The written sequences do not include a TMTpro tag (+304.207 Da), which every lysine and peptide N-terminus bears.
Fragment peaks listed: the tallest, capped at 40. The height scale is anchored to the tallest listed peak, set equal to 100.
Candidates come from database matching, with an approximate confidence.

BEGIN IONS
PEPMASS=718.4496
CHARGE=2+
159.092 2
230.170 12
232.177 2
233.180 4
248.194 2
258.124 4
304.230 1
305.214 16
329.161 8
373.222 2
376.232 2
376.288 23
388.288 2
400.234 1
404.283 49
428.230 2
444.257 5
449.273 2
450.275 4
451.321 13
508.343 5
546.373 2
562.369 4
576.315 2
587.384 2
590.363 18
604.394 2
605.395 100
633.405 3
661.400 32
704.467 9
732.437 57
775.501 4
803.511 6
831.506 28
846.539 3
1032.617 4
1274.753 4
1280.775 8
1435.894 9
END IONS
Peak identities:
* 451.321 = y1+ +K
* 508.343 = y2+ +G
* 605.395 = y3+ +P
* 704.467 = y4+ +V
* 775.501 = y5+ +A
* 846.539 = y6+ +A
* 1032.617 = y7+ +W
* 404.283 = b1+ +V
* 590.363 = b2+ +W
* 661.400 = b3+ +A
* 732.437 = b4+ +A
* 831.506 = b5+ +V
* 587.384 = y3-H2O+
* 376.288 = a1+
* 562.369 = a2+
* 633.405 = a3+
* 803.511 = a5+
* 1435.894 = precursor+
* 258.124 = int WA
* 329.161 = int WAA
* 428.230 = int WAAV
* 159.092 = W immonium
* 305.214 = whole tag
Peptide call: VWAAVPGK
ID confidence: confident, 99%
Mods: only the fixed ones; Chemical formula: C56[13C]14H112N12[15N]4O15; Calculated monoisotopic mass: 1434.8844 Da; Precursor mass error: +0.2 ppm; Organism: Homo sapiens; Observed mass: 1434.885 Da; Cleavage: one end was not made by the enzyme; Residues the ladder does not order: none

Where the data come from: Source organism: Homo sapiens. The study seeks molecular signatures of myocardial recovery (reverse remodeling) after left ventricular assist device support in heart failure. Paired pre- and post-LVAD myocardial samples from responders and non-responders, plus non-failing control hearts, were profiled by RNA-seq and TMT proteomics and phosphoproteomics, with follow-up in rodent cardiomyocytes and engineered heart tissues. Digestion: trypsin. Acquired on Q Exactive HF-X. Processing: isotope clusters collapsed and converted to charge 1; other peaks left as measured.